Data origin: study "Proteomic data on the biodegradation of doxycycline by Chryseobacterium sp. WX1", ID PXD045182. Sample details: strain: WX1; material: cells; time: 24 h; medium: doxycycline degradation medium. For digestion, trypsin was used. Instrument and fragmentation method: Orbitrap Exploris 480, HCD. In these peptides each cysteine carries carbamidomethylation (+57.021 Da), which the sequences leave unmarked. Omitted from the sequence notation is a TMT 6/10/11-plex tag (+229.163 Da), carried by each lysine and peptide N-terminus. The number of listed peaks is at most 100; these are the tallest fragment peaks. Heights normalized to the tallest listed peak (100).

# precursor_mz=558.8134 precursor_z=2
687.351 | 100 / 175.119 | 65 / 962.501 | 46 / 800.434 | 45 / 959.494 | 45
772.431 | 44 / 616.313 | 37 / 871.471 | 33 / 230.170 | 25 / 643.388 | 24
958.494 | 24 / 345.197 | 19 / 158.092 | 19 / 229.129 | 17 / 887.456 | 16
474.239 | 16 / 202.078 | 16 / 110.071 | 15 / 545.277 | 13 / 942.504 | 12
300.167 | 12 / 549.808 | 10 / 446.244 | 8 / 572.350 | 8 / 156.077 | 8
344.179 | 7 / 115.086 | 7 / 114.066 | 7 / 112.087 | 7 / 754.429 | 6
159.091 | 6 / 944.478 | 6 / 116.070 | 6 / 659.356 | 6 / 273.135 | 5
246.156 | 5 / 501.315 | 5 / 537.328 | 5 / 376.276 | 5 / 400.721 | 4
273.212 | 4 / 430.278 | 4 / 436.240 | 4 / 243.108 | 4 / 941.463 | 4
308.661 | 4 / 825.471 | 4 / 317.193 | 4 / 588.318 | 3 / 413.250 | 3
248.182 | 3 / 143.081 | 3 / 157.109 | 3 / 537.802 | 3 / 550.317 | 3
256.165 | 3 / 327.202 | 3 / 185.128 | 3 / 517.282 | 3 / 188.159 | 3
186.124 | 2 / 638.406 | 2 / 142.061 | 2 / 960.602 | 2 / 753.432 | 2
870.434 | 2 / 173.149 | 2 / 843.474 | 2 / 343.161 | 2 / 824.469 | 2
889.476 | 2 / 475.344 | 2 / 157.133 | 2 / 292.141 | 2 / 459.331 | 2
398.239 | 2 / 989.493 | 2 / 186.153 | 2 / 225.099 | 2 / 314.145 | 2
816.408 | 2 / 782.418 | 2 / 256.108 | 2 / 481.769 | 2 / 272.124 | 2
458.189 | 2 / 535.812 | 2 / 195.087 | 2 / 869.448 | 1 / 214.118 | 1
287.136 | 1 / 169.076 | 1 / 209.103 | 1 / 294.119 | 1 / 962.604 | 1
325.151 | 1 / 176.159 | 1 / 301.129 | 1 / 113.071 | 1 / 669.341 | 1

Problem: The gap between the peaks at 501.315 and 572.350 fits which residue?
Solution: Peak-to-peak difference 71.035; matches alanine (A), residue mass 71.037.

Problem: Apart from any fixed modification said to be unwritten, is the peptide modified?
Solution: No modification to report.

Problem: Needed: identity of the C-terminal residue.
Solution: Arginine (R)

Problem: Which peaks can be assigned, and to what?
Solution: 175.119 = y1 | 246.156 = y2 | 317.193 = y3 | 430.278 = y4 | 501.315 = y5 | 572.350 = y6 | 643.388 = y7 | 772.431 = y8 | 345.197 = b1 | 474.239 = b2 | 545.277 = b3 | 616.313 = b4 | 687.351 = b5 | 800.434 = b6 | 871.471 = b7 | 942.504 = b8 | 157.109 = y1-H2O | 158.092 = y1-NH3 | 229.129 = y2-NH3 | 300.167 = y3-NH3 | 413.250 = y4-NH3 | 669.341 = b5-H2O | 782.418 = b6-H2O | 446.244 = a2 | 517.282 = a3 | 588.318 = a4 | 659.356 = a5 | 843.474 = a7 | 549.808 = prec-H2O^2 | 115.086 = internal-AA-CO | 143.081 = internal-AA | 157.133 = internal-AL-CO | 185.128 = internal-AL | 214.118 = internal-AAA | 256.165 = internal-AAL | 272.124 = internal-EAA | 327.202 = internal-AAAL | 343.161 = internal-EAAA | 112.087 = imm. R-NH3 | 230.170 = tag ion

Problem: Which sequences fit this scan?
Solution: DEAAALAAR
ID confidence: confident, 99%

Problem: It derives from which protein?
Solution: Carbamoyl phosphate synthase large chain (carB, A0A411DKQ7, Chryseobacterium indologenes), residues 949 to 957.

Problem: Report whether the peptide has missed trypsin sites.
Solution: None.

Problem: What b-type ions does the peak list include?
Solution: b1, b2, b3, b4, b5, b6, b7 and b8.

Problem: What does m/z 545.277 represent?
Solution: m/z 545.277 is identified as b3, representing the first 3 residues (DEA), charge 1+.